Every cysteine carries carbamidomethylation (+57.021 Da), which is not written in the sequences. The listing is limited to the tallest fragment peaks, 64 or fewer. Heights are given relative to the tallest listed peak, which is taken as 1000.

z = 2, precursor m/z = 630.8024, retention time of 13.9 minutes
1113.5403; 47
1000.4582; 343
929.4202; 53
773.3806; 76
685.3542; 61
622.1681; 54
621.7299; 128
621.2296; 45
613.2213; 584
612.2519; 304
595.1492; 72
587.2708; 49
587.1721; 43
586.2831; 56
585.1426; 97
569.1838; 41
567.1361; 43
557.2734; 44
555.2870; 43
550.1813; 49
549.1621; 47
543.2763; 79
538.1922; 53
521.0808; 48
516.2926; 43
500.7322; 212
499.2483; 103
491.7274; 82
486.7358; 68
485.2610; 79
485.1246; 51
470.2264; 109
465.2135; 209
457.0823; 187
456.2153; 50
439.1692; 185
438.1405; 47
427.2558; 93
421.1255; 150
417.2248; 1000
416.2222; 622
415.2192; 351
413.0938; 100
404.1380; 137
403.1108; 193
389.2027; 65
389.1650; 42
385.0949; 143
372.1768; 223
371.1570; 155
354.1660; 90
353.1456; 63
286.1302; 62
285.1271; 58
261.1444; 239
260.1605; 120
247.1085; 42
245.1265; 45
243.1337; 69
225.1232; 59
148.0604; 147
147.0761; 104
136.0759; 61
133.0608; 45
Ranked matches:
1) GPKDTSVEDALE (99%)
Modifications: none; Elemental formula: C52H85N13O23; Calculated mass: 1259.5881 Da; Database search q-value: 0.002; From protein: Large ribosomal subunit protein uL24m (MRPL24, Q96A35); Protein's organism: Homo sapiens; Observed mass: 1259.590 Da
Fragment ions:
mz,ion
148.0604,y1
243.1337,y2-H2O
261.1444,y2
465.2135,b9++
491.7274,b10-H2O++
499.2483,b5
500.7322,b10++
557.2734,b11++
586.2831,b6
685.3542,b7
929.4202,b9
1000.4582,b10
1113.5403,b11

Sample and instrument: The sample derives from Homo sapiens. Sample conditions: strain: A375; material: melanoma cells; genotype: wild type; extract: MHC class I immunopeptides (mild acid elution); method: Orbitrap Astral, data dependent acquisition. No protease was used to prepare these peptides. The fragmentation method was HCD.